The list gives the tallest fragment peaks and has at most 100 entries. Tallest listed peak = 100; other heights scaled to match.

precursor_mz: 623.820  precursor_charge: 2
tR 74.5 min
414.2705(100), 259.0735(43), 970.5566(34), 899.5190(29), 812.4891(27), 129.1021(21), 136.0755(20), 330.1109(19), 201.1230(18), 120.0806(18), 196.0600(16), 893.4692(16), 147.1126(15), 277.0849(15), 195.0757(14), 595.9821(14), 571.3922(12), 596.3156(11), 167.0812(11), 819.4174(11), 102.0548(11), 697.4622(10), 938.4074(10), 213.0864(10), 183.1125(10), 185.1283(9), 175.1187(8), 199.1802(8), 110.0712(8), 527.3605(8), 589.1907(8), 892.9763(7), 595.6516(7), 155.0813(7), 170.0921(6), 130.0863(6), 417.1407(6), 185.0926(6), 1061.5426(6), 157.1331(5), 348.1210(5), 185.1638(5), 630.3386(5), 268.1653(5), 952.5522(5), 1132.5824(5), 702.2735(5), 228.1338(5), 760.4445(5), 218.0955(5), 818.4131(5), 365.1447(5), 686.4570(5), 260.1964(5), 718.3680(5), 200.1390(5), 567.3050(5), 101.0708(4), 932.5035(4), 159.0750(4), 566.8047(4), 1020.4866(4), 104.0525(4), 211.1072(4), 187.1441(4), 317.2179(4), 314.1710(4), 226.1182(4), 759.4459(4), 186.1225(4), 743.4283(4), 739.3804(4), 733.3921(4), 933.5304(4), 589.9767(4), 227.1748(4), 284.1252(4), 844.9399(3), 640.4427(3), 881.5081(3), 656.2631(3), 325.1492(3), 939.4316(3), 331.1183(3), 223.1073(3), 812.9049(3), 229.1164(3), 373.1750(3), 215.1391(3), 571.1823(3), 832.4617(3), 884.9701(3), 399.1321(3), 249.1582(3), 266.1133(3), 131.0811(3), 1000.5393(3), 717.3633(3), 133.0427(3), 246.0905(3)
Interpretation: EM[Oxidation]ASN[Deamidated]GLIPGIK
Certainty: 99%
Elemental formula: C53H91N13O19S; Monoisotopic mass: 1245.6275 Da; Explained intensity: 49%; Residues whose order the peaks leave open: E1-M2
Peak labels: 102.0548 -> a1, 104.0525 -> M immonium, 129.1021 -> y1-18, 130.0863 -> y1-17, 131.0811 -> AS-28 internal, 147.1126 -> y1, 155.0813 -> PG internal, 159.0750 -> AS internal, 199.1802 -> LI-28 internal, 213.0864 -> b2-64, 227.1748 -> LI internal, 259.0735 -> b2-18, 260.1964 -> y2, 268.1653 -> IPG internal, 277.0849 -> b2, 284.1252 -> b3-64, 317.2179 -> y3, 330.1109 -> b3-18, 348.1210 -> b3, 414.2705 -> y4, 417.1407 -> b4-18, 589.1907 -> b6-18, 640.4427 -> y6, 697.4622 -> y7, 702.2735 -> b7-18, 812.4891 -> y8, 881.5081 -> y9-18, 899.5190 -> y9, 952.5522 -> y10-18, 970.5566 -> y10

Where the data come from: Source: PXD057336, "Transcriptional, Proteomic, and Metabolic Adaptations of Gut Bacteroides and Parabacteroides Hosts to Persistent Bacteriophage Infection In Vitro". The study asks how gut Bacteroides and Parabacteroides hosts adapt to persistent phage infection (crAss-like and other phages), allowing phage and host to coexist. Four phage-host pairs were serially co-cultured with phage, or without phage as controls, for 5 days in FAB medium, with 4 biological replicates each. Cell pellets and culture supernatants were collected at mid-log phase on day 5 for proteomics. The protease here was trypsin. Instrument used: Orbitrap Exploris 480. Fragmentation used: HCD.